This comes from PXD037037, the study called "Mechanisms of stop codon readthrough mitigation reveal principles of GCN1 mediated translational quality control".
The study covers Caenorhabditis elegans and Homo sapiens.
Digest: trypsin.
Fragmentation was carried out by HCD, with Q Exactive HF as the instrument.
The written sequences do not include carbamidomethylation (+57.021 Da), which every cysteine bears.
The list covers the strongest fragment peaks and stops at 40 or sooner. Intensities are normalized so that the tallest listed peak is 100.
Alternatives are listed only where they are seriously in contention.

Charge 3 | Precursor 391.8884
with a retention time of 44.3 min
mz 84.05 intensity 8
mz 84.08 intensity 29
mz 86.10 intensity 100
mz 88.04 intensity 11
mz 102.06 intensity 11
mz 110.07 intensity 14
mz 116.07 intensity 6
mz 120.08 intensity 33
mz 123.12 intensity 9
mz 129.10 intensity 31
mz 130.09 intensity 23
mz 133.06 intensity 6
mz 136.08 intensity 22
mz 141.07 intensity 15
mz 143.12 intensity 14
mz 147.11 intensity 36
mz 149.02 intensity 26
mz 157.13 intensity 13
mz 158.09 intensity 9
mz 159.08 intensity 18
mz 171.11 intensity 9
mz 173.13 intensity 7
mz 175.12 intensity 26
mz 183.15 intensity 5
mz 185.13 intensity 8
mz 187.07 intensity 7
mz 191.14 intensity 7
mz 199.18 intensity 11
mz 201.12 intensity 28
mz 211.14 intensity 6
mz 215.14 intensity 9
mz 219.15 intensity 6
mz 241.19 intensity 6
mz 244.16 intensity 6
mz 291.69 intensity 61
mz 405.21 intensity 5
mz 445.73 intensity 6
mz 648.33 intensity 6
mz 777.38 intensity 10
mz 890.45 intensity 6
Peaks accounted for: [(147.11, "y1"), (648.33, "y5"), (777.38, "y6"), (890.45, "y7"), (445.73, "y7^2"), (171.11, "b2"), (129.10, "y1-H2O"), (130.09, "y1-NH3"), (143.12, "a2"), (84.05, "imm. E-H2O"), (84.08, "imm. K-NH3"), (86.10, "imm. L/I"), (102.06, "imm. E")]
Peptide: VALLEEERSK
Estimated probability: 99%
Mass error: +2.8 ppm | Intensity explained: 43% | From protein: rRNA biogenesis protein RRP5 (let-716, Q18038) | Protein's organism: Caenorhabditis elegans | Precursor neutral mass: 1172.643 Da